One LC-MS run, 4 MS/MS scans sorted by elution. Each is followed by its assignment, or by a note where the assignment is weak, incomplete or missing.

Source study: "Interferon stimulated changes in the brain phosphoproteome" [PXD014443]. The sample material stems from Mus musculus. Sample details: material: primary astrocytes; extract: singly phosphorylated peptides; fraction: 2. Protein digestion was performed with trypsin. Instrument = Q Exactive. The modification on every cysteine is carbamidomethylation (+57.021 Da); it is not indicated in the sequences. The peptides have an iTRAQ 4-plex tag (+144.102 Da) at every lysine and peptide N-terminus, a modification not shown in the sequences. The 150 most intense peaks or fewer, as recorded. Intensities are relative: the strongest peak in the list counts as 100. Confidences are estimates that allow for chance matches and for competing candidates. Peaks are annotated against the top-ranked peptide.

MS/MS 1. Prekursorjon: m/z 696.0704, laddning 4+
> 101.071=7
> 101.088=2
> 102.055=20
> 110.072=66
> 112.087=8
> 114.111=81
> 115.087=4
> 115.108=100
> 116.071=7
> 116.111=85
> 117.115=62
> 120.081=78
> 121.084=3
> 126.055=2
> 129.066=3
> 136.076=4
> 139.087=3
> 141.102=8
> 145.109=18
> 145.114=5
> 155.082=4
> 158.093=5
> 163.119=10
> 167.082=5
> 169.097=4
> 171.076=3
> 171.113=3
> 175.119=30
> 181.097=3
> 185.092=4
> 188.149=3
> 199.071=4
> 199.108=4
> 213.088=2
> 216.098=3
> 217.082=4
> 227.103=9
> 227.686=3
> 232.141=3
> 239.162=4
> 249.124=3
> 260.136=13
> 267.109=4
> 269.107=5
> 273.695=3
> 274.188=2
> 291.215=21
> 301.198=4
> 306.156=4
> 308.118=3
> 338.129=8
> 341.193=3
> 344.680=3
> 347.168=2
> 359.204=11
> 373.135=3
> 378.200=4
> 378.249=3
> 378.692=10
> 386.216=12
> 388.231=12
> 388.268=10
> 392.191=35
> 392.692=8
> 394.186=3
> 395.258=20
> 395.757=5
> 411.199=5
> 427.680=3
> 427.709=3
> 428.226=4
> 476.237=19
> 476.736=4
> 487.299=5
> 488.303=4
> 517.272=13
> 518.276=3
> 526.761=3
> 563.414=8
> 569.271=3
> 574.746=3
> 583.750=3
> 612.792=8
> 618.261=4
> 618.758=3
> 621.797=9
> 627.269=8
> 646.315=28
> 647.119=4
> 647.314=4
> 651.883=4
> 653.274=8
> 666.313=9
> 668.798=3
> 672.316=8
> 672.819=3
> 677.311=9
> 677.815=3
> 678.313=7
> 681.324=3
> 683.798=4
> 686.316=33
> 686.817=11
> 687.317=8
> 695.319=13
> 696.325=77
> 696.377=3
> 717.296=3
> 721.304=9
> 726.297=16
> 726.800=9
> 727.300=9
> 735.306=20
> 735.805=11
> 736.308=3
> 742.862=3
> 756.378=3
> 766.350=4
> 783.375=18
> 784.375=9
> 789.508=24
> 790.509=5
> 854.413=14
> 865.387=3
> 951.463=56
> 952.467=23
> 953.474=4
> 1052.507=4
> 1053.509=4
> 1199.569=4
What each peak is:
| m/z | ion |
|---|---|
| 175.12 | y1 +R |
| 274.19 | y2 +V |
| 388.23 | y3 +N |
| 517.27 | y4 +E |
| 646.32 | y5 +E |
| 783.38 | y6 +H |
| 392.19 | y6++ |
| 854.41 | y7 +A |
| 427.71 | y7++ |
| 951.46 | y8 +P |
| 476.24 | y8++ |
| 1052.51 | y9 +T |
| 526.76 | y9++ |
| 672.32 | y18+++ |
| 260.14 | b1 +N(+0.98) |
| 427.68 | b6++ |
| 583.75 | b9++ +PTN |
| 627.27 | b10++ +S |
| 735.31 | b12++ +SE |
| 865.39 | b14++ +IF |
| 158.09 | y1-NH3 |
| 766.35 | y6-NH3 |
| 756.38 | b6-H3PO4 |
| 378.69 | b6-H3PO4++ |
| 574.75 | b9-H2O++ |
| 618.26 | b10-H2O++ |
| 621.80 | b11-H3PO4++ |
| 686.32 | b12-H3PO4++ |
| 726.30 | b12-H2O++ |
| 742.86 | b13-H3PO4++ |
| 232.14 | a1 |
| 141.10 | internal PA-CO |
| 167.08 | internal SP-H2O |
| 169.10 | internal PA |
| 171.11 | internal PT-CO |
| 181.10 | internal PT-H2O |
| 185.09 | internal SP |
| 199.07 | internal SE-H2O |
| 199.11 | internal PT |
| 216.10 | internal TN |
| 217.08 | internal SE |
| 249.12 | internal FT |
| 267.11 | internal HE |
| 306.16 | internal PAH |
| 341.19 | internal SPR |
| 373.14 | internal EEN |
| 428.23 | internal SPRS |
| 102.06 | Imm-E |
| 110.07 | Imm-H |
| 112.09 | Imm-R-NH3 |
| 120.08 | Imm-F |
| 145.11 | whole tag |
| 114.11 | reporter ion |
| 115.11 | reporter ion |
| 116.11 | reporter ion |
| 117.12 | reporter ion |
| 121.08 | Imm-F isotope |
| 392.69 | y6++ isotope |
| 476.74 | y8++ isotope |
| 518.28 | y4 isotope |
| 618.76 | b10-H2O++ isotope |
| 647.31 | y5 isotope |
| 686.82 | b12-H3PO4++ isotope |
| 687.32 | b12-H3PO4++ 2nd isotope |
| 726.80 | b12-H2O++ isotope |
| 727.30 | b12-H2O++ 2nd isotope |
| 735.81 | b12++ isotope |
| 736.31 | b12++ 2nd isotope |
| 784.38 | y6 isotope |
| 952.47 | y8 isotope |
| 953.47 | y8 2nd isotope |
| 1053.51 | y9 isotope |
Best candidate: N(+0.98)S(+79.97)SPRSPTNSSEIFTPAHEENVR
Conf.: 90%
Other contenders: none in contention
Elemental formula: C110[13C]3H178N34[15N]O45P; Protein: Mapk-regulated corepressor-interacting protein 1 (Mcrip1, Q3UGS4); Location: 16-38

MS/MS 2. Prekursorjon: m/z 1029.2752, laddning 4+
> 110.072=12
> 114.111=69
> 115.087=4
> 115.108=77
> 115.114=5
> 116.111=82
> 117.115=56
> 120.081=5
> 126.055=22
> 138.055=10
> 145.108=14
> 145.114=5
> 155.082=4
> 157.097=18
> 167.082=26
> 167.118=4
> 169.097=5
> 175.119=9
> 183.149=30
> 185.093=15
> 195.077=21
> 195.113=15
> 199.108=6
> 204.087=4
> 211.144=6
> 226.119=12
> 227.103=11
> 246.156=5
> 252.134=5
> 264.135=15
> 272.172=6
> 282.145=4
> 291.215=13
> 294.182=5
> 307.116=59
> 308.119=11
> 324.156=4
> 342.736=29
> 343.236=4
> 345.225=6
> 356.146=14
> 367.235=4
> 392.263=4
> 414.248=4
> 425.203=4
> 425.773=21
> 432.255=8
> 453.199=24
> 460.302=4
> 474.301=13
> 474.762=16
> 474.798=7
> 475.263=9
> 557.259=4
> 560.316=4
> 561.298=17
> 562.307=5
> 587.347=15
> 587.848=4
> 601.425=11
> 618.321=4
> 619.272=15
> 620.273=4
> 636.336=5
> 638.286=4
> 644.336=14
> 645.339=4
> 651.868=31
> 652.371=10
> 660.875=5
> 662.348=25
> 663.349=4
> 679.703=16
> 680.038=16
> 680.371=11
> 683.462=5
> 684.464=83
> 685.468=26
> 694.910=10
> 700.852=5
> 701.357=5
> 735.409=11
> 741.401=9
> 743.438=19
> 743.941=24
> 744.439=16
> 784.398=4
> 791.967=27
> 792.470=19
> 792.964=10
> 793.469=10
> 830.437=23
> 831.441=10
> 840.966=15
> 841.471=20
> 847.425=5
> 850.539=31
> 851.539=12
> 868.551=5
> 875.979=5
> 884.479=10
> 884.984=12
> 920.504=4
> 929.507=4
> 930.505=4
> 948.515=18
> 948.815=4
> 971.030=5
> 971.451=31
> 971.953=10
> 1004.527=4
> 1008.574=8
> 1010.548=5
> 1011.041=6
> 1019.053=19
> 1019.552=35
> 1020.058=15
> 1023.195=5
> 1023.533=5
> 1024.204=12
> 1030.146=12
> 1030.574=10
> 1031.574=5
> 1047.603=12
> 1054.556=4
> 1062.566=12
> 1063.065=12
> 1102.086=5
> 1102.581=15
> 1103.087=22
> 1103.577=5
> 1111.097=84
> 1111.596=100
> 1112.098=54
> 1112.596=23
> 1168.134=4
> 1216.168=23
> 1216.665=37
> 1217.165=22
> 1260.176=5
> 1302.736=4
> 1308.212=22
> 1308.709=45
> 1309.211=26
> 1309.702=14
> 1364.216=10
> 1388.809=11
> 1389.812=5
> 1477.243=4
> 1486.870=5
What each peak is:
| m/z | ion |
|---|---|
| 175.12 | y1 +R |
| 272.17 | y2 +P |
| 1047.60 | y10 |
| 735.41 | y14++ |
| 840.97 | y16++ +PN |
| 884.48 | y17++ +S |
| 1019.05 | y20++ +PTA |
| 679.70 | y20+++ |
| 1062.57 | y21++ +S |
| 1111.10 | y22++ +P |
| 1216.17 | y24++ +PL |
| 1308.21 | y26++ +PS |
| 1023.20 | y30+++ |
| 601.43 | b3 +IAK |
| 875.98 | y17-NH3++ |
| 1010.55 | y20-NH3++ |
| 1102.09 | y22-H2O++ |
| 1102.58 | y22-NH3++ |
| 1364.22 | y27-NH3++ |
| 1477.24 | y29-NH3++ |
| 684.46 | b4-H3PO4 |
| 342.74 | b4-H3PO4++ |
| 948.52 | b6-H3PO4 |
| 474.76 | b6-H3PO4++ |
| 636.34 | b9-H3PO4++ |
| 700.85 | b10-H3PO4++ |
| 1004.53 | precursor-H3PO4++++ |
| 264.14 | internal PSP-H2O |
| 282.15 | internal PSP |
| 324.16 | internal PPE |
| 356.15 | internal PEE |
| 453.20 | internal PPEE |
| 110.07 | Imm-H |
| 145.11 | whole tag |
| 114.11 | reporter ion |
| 115.11 | reporter ion |
| 115.11 | reporter ion |
| 116.11 | reporter ion |
| 117.12 | reporter ion |
| 343.24 | b4-H3PO4++ isotope |
| 475.26 | b6-H3PO4++ isotope |
| 680.04 | y20+++ isotope |
| 680.37 | y20+++ 2nd isotope |
| 685.47 | b4-H3PO4 isotope |
| 701.36 | b10-H3PO4++ isotope |
| 841.47 | y16++ isotope |
| 884.98 | y17++ isotope |
| 1011.04 | y20-NH3++ isotope |
| 1019.55 | y20++ isotope |
| 1020.06 | y20++ 2nd isotope |
| 1023.53 | y30+++ isotope |
| 1063.07 | y21++ isotope |
| 1103.09 | y22-NH3++ isotope |
| 1111.60 | y22++ isotope |
| 1112.10 | y22++ 2nd isotope |
| 1112.60 | y22++ 3rd isotope |
| 1216.67 | y24++ isotope |
| 1217.17 | y24++ 2nd isotope |
| 1308.71 | y26++ isotope |
| 1309.21 | y26++ 2nd isotope |
| 1309.70 | y26++ 3rd isotope |
Best candidate: IAKT(+79.97)PS(+79.97)PPEEPSPLPSPTASPNHTLAPASPAPVRPR isolated at M+1
Conf.: 80%
Other contenders: IAKT(+79.97)PSPPEEPS(+79.97)PLPSPTASPNHTLAPASPAPVRPR isolated at M+1 (confidence 10%)
These differ only in where the modification sits.

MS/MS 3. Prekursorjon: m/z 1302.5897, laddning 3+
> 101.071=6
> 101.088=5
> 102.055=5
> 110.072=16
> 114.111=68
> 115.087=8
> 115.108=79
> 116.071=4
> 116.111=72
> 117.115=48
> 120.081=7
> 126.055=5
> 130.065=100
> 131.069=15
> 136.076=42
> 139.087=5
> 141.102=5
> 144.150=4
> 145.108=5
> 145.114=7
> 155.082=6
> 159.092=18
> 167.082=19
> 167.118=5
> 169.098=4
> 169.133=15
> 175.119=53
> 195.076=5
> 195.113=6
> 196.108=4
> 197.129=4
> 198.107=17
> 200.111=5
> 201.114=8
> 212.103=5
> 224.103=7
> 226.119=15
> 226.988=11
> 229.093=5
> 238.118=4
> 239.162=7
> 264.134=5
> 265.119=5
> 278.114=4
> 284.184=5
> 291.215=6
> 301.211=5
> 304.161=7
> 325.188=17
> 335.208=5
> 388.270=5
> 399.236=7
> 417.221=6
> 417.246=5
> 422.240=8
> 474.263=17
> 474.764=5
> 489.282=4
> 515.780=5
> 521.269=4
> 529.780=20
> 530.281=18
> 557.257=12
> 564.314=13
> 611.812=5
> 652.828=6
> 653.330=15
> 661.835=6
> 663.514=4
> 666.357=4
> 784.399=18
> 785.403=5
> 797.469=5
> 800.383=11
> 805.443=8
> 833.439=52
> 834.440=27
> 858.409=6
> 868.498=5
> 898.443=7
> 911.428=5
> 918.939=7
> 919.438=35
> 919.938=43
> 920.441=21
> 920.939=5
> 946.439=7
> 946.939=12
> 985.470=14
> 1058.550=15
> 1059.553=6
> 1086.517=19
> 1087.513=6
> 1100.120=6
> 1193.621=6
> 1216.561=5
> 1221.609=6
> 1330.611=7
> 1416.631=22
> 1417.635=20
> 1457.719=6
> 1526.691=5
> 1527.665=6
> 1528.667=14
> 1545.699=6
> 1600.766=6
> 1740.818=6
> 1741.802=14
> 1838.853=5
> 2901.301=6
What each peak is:
| m/z | ion |
|---|---|
| 175.12 | y1 +R |
| 304.16 | y2 +E |
| 417.25 | y3 +L |
| 564.31 | y4 +F |
| 784.40 | y6 +GY |
| 898.44 | y7 +N |
| 985.47 | y8 +S |
| 1086.52 | y9 +T |
| 1416.63 | y12 +SNE |
| 1740.82 | y15 +PVQ |
| 919.44 | y16++ +P |
| 301.21 | b1 +R |
| 833.44 | b6 |
| 417.22 | b6++ |
| 1058.55 | b8 +PQ |
| 529.78 | b8++ |
| 1221.61 | b9 +Y |
| 661.84 | b10++ +T |
| 800.38 | b12++ +YN |
| 399.24 | y3-H2O |
| 1526.69 | y13-H2O |
| 1527.67 | y13-NH3 |
| 521.27 | b8-NH3++ |
| 652.83 | b10-H2O++ |
| 805.44 | a6 |
| 1193.62 | a9 |
| 167.12 | internal PP-CO |
| 169.13 | internal PV-CO |
| 195.11 | internal PP |
| 197.13 | internal PV |
| 212.10 | internal NP |
| 226.12 | internal PQ |
| 229.09 | internal NN |
| 265.12 | internal YT |
| 278.11 | internal YN |
| 325.19 | internal PVQ |
| 422.24 | internal PPVQ |
| 101.07 | Imm-Q |
| 102.06 | Imm-E |
| 120.08 | Imm-F |
| 136.08 | Imm-Y |
| 159.09 | Imm-W |
| 145.11 | whole tag |
| 114.11 | reporter ion |
| 115.11 | reporter ion |
| 116.11 | reporter ion |
| 117.12 | reporter ion |
| 530.28 | b8++ isotope |
| 653.33 | b10-H2O++ isotope |
| 785.40 | y6 isotope |
| 834.44 | b6 isotope |
| 919.94 | y16++ isotope |
| 920.44 | y16++ 2nd isotope |
| 920.94 | y16++ 3rd isotope |
| 1059.55 | b8 isotope |
| 1087.51 | y9 isotope |
| 1417.64 | y12 isotope |
| 1528.67 | y13-NH3 isotope |
Best candidate: RPYTGNPQYTYNNWS(+79.97)PPVQSNETSNGYFLER isolated at M+2
Conf.: 70%
Other contenders: RPYTGNPQYTYNN(+0.98)WS(+79.97)PPVQSNETSNGYFLER isolated at M+1 (confidence 10%); RPYTGNPQYTYNNWS(+79.97)PPVQ(+0.98)SNETSNGYFLER isolated at M+1 (confidence 5%); RPYTGNPQYTYN(+0.98)NWS(+79.97)PPVQSNETSNGYFLER isolated at M+1 (confidence 5%)
The extra dalton could be deamidation or an isotope peak.
Protein: Ubiquitin carboxyl-terminal hydrolase 9X (Usp9x, P70398); Location: 2429-2459

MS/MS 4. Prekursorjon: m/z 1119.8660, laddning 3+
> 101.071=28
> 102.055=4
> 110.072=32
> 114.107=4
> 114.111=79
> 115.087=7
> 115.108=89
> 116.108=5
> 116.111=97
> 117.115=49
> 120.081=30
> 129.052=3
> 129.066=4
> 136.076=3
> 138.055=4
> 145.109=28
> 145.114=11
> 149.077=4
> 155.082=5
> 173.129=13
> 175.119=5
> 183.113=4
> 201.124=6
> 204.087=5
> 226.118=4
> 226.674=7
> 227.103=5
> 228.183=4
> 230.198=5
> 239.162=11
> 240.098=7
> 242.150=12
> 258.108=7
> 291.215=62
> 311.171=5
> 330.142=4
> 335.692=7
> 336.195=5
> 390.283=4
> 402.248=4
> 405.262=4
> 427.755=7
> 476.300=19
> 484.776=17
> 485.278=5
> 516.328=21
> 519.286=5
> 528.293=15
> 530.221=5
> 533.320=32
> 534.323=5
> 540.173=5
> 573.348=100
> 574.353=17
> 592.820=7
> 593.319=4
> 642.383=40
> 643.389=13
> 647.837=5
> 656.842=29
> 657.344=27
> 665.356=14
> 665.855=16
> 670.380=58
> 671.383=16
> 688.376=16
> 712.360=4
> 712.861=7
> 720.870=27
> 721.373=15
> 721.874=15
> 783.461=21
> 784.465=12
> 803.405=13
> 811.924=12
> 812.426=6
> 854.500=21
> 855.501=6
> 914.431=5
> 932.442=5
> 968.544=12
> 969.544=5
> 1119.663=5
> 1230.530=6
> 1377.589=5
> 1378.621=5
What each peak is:
| m/z | ion |
|---|---|
| 291.22 | y1 +K |
| 516.33 | y3 +PQ |
| 573.35 | y4 +G |
| 688.38 | y5 +D |
| 803.41 | y6 +D |
| 932.44 | y7 +E |
| 405.26 | b2 +IF |
| 476.30 | b3 +A |
| 533.32 | b4 +G |
| 670.38 | b5 +H |
| 335.69 | b5++ |
| 783.46 | b6 +I |
| 854.50 | b7 +A |
| 427.76 | b7++ |
| 968.54 | b8 +N |
| 484.78 | b8++ |
| 528.29 | b9++ +S |
| 656.84 | b11++ +QE |
| 720.87 | b12++ +Q |
| 402.25 | y2-NH3 |
| 914.43 | y7-H2O |
| 1230.53 | y10-H3PO4 |
| 519.29 | b9-H2O++ |
| 647.84 | b11-H2O++ |
| 712.36 | b12-NH3++ |
| 811.92 | b14-H2O++ |
| 230.20 | a1 |
| 642.38 | a5 |
| 129.07 | internal AG |
| 155.08 | internal GP |
| 173.13 | internal LS-CO |
| 183.11 | internal LS-H2O |
| 201.12 | internal LS |
| 226.12 | internal PQ |
| 240.10 | internal QE-H2O |
| 242.15 | internal QL |
| 258.11 | internal QE |
| 330.14 | internal NSQ |
| 101.07 | Imm-Q |
| 102.06 | Imm-E |
| 110.07 | Imm-H |
| 120.08 | Imm-F |
| 145.11 | whole tag |
| 114.11 | reporter ion |
| 114.11 | reporter ion |
| 115.11 | reporter ion |
| 116.11 | reporter ion |
| 116.11 | reporter ion |
| 117.12 | reporter ion |
| 336.20 | b5++ isotope |
| 485.28 | b8++ isotope |
| 534.32 | b4 isotope |
| 574.35 | y4 isotope |
| 643.39 | a5 isotope |
| 657.34 | b11++ isotope |
| 671.38 | b5 isotope |
| 712.86 | b12-NH3++ isotope |
| 721.37 | b12++ isotope |
| 721.87 | b12++ 2nd isotope |
| 784.47 | b6 isotope |
| 812.43 | b14-H2O++ isotope |
| 855.50 | b7 isotope |
| 969.54 | b8 isotope |
Best candidate: IFAGHIANSQEQLSLQFS(+79.97)NDEDDGPQK isolated at M+1
Conf.: 65%
Other contenders: IFAGHIANSQEQLS(+79.97)LQFSNDEDDGPQK isolated at M+1 (confidence 30%)
These differ only in where the modification sits.
Protein: Caspase-12 (Casp12, O08736); Location: 72-98